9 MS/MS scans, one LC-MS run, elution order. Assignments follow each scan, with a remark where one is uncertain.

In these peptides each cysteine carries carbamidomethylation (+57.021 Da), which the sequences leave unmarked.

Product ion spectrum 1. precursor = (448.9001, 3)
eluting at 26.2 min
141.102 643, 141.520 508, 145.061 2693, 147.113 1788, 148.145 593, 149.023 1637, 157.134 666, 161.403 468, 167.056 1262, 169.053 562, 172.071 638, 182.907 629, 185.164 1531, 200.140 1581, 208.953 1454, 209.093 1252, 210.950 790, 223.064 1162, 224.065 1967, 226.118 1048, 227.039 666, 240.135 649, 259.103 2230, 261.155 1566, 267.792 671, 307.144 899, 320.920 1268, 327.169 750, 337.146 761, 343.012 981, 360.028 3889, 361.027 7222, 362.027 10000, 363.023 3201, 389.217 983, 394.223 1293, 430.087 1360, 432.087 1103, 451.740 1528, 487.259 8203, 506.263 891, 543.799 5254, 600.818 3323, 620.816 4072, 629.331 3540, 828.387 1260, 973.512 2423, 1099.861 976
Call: SGNIADRIEQNK
Assignment confidence: almost certain
Stretches of unproven order: R7-E9
Fragment assignments: 487.259 is y8^2, 543.799 is y9^2, 620.816 is y11-17^2, 629.331 is y11^2, 600.818 is y10^2, 145.061 is b2, 973.512 is y8, 259.103 is b3, 147.113 is y1, 261.155 is y2, 451.740 is y7^2, 394.223 is y6^2, 389.217 is y3, 172.071 is int. GN

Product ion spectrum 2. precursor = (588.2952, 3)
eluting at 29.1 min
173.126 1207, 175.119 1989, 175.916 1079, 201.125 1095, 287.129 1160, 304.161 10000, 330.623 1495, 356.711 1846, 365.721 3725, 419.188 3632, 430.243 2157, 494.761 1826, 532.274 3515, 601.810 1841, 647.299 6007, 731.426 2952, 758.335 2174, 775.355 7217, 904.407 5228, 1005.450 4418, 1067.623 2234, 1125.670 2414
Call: RKAPGTFTEQDLDER
Assignment confidence: almost certain
Stretches of unproven order: R1-F7
Fragment assignments: 304.161 is y2, 775.355 is y6, 647.299 is y5, 904.407 is y7, 1005.450 is y8, 419.188 is y3, 532.274 is y4, 758.335 is y6-17, 430.243 is b8^2, 175.119 is y1, 494.761 is b9^2, 287.129 is y2-17

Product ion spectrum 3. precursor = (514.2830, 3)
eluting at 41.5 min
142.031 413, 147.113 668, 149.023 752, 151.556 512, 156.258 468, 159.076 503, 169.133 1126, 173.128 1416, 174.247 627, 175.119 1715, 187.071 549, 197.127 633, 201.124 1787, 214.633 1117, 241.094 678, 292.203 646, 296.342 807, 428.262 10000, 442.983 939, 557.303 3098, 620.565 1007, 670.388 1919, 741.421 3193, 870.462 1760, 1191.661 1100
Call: GNSIVTVEALEPVGR
Assignment confidence: highly likely
Stretches of unproven order: G1-V7, P12-G14
Fragment assignments: 428.262 is y4, 741.421 is y7, 557.303 is y5, 670.388 is y6, 201.124 is int. SI, 870.462 is y8, 175.119 is y1, 173.128 is int. SI-28, 169.133 is int. PV-28, 214.633 is y4^2, 241.094 is b3-18, 197.127 is int. PV

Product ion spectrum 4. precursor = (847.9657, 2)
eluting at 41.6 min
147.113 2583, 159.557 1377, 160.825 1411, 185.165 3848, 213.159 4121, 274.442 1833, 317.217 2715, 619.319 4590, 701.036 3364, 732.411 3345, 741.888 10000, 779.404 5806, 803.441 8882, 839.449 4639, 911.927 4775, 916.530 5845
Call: IVSLDNHIALACAGLK
Assignment confidence: highly likely
Stretches of unproven order: I1-V2, S3-H7, A11-A13, G14-L15
Fragment assignments: 741.888 is y14^2, 803.441 is y8, 916.530 is y9, 779.404 is b7, 839.449 is precursor-17^2, 619.319 is y6, 213.159 is b2, 185.165 is a2, 732.411 is y7, 317.217 is y3, 147.113 is y1

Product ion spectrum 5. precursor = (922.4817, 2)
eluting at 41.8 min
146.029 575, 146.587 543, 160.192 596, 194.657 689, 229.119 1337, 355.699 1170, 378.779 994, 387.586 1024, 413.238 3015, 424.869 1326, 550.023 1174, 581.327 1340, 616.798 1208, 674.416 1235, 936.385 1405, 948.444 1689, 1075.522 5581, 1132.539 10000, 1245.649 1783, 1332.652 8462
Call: EVIAVSIGPSQCVDTLR
Assignment confidence: highly likely
Stretches of unproven order: E1-V2, I3-A4, S6-I7, P9-R17
Fragment assignments: 1132.539 is y10, 1332.652 is y12, 1075.522 is y9, 413.238 is b4, 581.327 is b6-18, 229.119 is b2

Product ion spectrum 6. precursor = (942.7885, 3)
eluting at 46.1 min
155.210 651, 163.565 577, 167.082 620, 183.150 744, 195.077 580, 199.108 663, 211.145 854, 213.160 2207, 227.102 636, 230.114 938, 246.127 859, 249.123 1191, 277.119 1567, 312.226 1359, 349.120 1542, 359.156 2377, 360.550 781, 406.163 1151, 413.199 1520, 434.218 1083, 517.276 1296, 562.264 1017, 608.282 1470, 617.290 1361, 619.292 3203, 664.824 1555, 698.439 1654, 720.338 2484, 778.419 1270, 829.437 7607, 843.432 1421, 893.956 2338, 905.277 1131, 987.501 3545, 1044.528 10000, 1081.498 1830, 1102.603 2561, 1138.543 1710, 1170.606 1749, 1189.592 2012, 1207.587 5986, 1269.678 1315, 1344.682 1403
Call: EFRESAPSLDTICLYGGTPIGQQMR
Assignment confidence: highly likely
Stretches of unproven order: E1-F2, R3-E4, S5-A6, P7-T11, I12-L14, G17-T18, P19-I20, G21-Q22, Q23-R25
Fragment assignments: 1044.528 is y10, 829.437 is y7, 1207.587 is y11, 987.501 is y9, 619.292 is y5, 720.338 is b6, 1189.592 is y11-18, 277.119 is b2, 664.824 is b12-18^2, 608.282 is b11-18^2, 617.290 is b11^2, 249.123 is a2, 434.218 is y3, 562.264 is b4, 211.145 is int. PI, 183.150 is int. PI-28, 199.108 is int. TP

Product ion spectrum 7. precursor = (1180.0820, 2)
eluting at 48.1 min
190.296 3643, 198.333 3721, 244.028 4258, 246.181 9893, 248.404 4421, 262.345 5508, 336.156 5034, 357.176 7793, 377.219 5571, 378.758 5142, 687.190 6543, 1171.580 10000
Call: LNEMGVNFLRPANYYAEMVK
Assignment confidence: about even
Fragment assignments: 1171.580 is precursor-17^2, 246.181 is y2, 357.176 is b3, 377.219 is y3

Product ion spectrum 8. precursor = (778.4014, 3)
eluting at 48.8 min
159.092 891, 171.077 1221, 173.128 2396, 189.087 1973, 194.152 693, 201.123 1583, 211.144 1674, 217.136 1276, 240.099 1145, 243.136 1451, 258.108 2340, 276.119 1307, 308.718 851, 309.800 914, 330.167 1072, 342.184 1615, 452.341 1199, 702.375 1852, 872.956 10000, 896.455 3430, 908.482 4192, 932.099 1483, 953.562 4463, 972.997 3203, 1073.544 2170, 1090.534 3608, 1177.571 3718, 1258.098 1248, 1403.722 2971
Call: TSSLEAPIMLLSGHPSAVYTMK
Assignment confidence: highly likely
Stretches of unproven order: T1-S2, P7-M9, G13-H14, P15-K22
Fragment assignments: 872.956 is y16^2, 908.482 is y17^2, 1177.571 is y11, 1090.534 is y10, 896.455 is y8, 972.997 is y18^2, 1403.722 is y13, 173.128 is int. SL-28, 258.108 is b3-18, 189.087 is b2, 702.375 is y13^2, 211.144 is int. PI, 342.184 is int. PIM, 201.123 is int. SL, 243.136 is int. LE, 276.119 is b3, 171.077 is b2-18, 330.167 is int. SLE

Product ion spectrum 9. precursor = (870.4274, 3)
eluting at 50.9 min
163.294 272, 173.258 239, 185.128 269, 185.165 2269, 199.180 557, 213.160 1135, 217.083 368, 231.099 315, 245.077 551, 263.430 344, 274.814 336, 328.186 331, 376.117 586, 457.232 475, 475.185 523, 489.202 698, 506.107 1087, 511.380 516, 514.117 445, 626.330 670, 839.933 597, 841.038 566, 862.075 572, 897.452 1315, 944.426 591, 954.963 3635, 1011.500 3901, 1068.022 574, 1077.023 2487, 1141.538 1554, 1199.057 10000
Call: IVDEMLDDDTVRVSEELQEFVK
Assignment confidence: highly likely
Stretches of unproven order: I1-V2, D9-K22
Fragment assignments: 1199.057 is y20^2, 1011.500 is y17^2, 954.963 is y16^2, 1077.023 is y18^2, 185.165 is a2, 1141.538 is y19^2, 897.452 is y15^2, 213.160 is b2, 489.202 is int. DEML, 839.933 is y14^2, 376.117 is int. DEM, 1068.022 is y18-18^2, 245.077 is int. DE, 475.185 is int. VDEM, 457.232 is b4, 217.083 is int. DT, 328.186 is b3

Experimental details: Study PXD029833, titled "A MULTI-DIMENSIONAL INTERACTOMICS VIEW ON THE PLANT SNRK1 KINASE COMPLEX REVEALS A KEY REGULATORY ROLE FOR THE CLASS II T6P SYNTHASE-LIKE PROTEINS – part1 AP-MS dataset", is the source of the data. Species of origin: Arabidopsis thaliana. For digestion, trypsin was used.